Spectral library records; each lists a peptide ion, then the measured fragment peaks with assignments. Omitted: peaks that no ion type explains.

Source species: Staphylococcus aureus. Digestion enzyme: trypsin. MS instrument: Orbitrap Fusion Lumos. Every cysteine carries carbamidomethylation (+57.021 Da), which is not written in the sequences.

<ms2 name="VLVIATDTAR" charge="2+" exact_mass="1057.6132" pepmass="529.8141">
<mz_values>747.400 846.468 634.316 213.159 185.164 563.279 312.227 347.204 959.554 828.457 175.119 616.302 462.236 284.198</mz_values>
<intensity_values>100.0 98.8 79.9 58.5 49.9 22.8 15.4 10.5 5.4 4.0 3.9 3.4 3.2 2.5</intensity_values>
<assignment>"y7" "y8" "y6" "b2" "a2" "y5" "b3" "y3" "y9" "y8-H2O" "y1" "y6-H2O" "y4" "int(VIA)"</assignment>
</ms2>
Assignment confidence: near certain

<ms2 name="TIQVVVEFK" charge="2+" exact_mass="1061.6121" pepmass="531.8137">
<mz_values>187.144 848.488 831.464 830.479 720.429 621.361 522.293 294.182 423.224 215.139 405.214 343.198 327.204 228.134 310.177 147.113 426.273 199.144 328.189 229.118 129.102 276.171 442.267 242.150 427.259 120.081 475.257</mz_values>
<intensity_values>100.0 58.0 40.1 36.4 34.4 30.2 25.4 20.6 16.5 15.4 9.7 9.5 6.9 5.4 5.4 4.6 3.6 3.5 3.4 3.4 2.6 2.5 2.4 2.3 2.1 2.1 1.8</intensity_values>
<assignment>"a2" "y7" "y7-NH3" "y7-H2O" "y6" "y5" "y4" "y2" "y3" "b2" "y3-H2O" "b3" "int(QVV)" "int(QV)" "int(VVE-H2O)" "y1" "int(QVVV)" "int(VV)" "int(VVE)" "int(VE)" "y1-H2O" "y2-H2O" "b4" "int(IQ)" "int(VVVE)" "imm. F" "int(VVEF)"</assignment>
</ms2>
Assignment confidence: near certain